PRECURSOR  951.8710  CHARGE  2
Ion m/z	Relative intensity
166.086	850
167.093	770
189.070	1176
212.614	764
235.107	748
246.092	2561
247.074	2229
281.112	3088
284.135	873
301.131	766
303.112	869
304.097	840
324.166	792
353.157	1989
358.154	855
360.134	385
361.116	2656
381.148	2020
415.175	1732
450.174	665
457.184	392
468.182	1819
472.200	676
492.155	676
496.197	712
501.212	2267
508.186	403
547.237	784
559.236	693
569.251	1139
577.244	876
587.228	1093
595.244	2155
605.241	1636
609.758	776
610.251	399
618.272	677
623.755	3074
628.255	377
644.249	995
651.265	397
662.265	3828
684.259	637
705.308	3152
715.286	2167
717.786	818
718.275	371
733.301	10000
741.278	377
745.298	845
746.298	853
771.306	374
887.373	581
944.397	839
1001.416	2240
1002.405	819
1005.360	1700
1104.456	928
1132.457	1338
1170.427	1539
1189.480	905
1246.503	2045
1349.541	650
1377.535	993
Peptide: DAGHSHGAPGGGMGGMGGMDF, probability 99%
PTMs: none | Calculated monoisotopic mass: 1901.7243 Da | Share of listed intensity explained: 77% | Cleavages seen: 16 of 20 | Precursor neutral mass: 1901.727 Da
Peak labels: 166.086 y1 | 281.112 y2 | 1170.427 y13 | 718.275 y16++ | 381.148 b4 | 468.182 b5 | 605.241 b6 | 662.265 b7 | 733.301 b8 | 887.373 b10 | 944.397 b11 | 1001.416 b12 | 501.212 b12++ | 1132.457 b13 | 1189.480 b14 | 595.244 b14++ | 1246.503 b15 | 623.755 b15++ | 1377.535 b16 | 717.786 b17++ | 746.298 b18++ | 508.186 y5-H2O | 450.174 b5-H2O | 587.228 b6-H2O | 644.249 b7-H2O | 715.286 b8-H2O | 353.157 a4 | 577.244 a6 | 705.308 a8 | 1104.456 a13 | 1349.541 a16 | 189.070 int(GM) | 246.092 int(GGM) | 247.074 int(MD) | 303.112 int(GGGM) | 304.097 int(GMD) | 361.116 int(GGMD) | 457.184 int(PGGGMG)

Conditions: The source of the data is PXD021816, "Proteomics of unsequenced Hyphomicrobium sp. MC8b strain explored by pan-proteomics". Organism: Hyphomicrobium sp. MC8b. Sample conditions: strain: MC8b; material: cells; medium: mineral minimal medium; time: exponential phase; genome: PRJEB40967. Enzyme: trypsin. MS/MS acquired on Q Exactive HF.